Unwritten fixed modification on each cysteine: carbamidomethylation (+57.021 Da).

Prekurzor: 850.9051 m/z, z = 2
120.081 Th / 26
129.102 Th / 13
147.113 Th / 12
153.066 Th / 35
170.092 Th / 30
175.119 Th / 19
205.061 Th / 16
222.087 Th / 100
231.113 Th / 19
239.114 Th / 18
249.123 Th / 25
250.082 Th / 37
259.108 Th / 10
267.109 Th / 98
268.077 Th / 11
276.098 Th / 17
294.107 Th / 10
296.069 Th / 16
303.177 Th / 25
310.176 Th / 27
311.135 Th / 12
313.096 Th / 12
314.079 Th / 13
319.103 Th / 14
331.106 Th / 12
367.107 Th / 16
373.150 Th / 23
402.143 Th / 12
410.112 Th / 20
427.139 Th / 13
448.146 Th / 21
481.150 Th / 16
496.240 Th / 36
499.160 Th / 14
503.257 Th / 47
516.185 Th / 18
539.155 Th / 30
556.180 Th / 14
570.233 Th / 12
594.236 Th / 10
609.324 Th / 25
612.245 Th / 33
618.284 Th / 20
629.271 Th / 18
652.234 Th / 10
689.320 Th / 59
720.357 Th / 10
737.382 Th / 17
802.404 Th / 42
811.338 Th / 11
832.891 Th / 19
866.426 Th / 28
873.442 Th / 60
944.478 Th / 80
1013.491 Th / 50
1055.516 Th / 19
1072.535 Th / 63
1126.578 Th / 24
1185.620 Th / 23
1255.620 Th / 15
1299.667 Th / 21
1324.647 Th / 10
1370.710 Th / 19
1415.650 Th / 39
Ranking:
* (ac)-QCANLQAAIADAEQR (confidence 0.50)
Marked peaks: y1 175.119; y2 303.177; b2-H2O 313.096; b2-NH3 314.079; b2 331.106; b3 402.143; b4-NH3 499.160; y4 503.257; b4 516.185; b5-NH3 612.245; y5 618.284; b5 629.271; y6 689.320; y7 802.404; b7-NH3 811.338; y8 873.442; y9 944.478; y10-NH3 1055.516; y10 1072.535; y11 1185.620; y12 1299.667; y13 1370.710

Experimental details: Species sampled: Homo sapiens. Sample conditions: material: wound fluid; clinical group: fingertip amputation wound; treatment: silicone finger cap. Protease for the digest: trypsin. Spectrometer: Q Exactive HF.